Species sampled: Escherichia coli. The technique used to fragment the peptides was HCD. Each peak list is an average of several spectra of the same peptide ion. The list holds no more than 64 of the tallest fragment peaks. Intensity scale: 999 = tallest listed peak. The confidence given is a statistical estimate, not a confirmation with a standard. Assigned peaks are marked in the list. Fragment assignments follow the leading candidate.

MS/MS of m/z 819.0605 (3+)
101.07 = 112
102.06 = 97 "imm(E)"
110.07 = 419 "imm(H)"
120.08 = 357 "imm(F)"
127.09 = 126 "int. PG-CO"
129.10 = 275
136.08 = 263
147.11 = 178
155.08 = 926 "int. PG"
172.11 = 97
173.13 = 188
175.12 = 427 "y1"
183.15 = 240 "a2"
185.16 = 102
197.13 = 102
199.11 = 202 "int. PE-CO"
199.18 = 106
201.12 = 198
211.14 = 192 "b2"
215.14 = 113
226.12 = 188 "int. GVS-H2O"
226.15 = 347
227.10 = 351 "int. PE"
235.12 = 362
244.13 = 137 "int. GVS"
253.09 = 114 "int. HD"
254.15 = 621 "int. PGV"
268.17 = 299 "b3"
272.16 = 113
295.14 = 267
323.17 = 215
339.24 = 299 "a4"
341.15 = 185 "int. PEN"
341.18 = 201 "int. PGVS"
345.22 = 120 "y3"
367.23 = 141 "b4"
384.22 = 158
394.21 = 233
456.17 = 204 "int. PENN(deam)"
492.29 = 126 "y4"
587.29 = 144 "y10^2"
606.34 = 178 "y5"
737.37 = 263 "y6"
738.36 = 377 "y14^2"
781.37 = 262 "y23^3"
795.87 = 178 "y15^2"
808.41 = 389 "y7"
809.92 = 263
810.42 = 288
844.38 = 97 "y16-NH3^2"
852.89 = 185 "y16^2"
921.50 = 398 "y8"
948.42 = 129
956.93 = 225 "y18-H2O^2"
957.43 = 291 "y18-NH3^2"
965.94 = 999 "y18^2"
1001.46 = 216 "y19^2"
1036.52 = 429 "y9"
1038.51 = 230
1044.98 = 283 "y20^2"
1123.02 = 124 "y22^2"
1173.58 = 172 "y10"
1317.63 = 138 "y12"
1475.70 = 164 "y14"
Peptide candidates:
1. IPGVSAPENN(deam)GTGSHDLAMNFGIR (confidence 98%)
PTMs: deamidation on N10 | Elemental formula: C104H163N31O36S | Theoretical neutral mass: 2454.1598 Da | Bonds covered: 19 of 23 | Source protein: Fe(3+) dicitrate transport protein FecA (fecA, P13036) | Position in protein: 160-183 | Taxon: Escherichia coli